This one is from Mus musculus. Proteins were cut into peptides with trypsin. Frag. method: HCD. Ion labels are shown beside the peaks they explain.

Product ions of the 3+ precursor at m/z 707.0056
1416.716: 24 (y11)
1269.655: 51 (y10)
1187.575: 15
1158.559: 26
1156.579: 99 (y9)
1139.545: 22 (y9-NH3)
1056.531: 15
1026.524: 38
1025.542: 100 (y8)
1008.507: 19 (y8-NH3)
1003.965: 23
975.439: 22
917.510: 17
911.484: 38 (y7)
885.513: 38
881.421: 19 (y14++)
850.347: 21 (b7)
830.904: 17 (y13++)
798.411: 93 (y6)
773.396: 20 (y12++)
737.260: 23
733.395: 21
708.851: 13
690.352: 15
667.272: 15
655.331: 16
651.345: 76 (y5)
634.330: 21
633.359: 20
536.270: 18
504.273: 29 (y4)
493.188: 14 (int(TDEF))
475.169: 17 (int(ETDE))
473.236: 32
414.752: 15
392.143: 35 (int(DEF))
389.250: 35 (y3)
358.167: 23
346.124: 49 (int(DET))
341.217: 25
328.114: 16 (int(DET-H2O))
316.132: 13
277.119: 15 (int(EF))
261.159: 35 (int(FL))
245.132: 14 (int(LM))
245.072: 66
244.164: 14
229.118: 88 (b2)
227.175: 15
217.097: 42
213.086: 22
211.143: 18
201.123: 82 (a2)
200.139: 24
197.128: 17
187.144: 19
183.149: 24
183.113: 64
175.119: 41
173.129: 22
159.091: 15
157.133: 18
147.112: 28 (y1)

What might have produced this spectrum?
LDETDEFLMNLFFDNKK (prob. 99%)

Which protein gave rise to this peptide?
Interferon-induced helicase C domain-containing protein 1 (Ifih1, Q8R5F7), residues 669 to 685.

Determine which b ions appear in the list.
b2 and b7.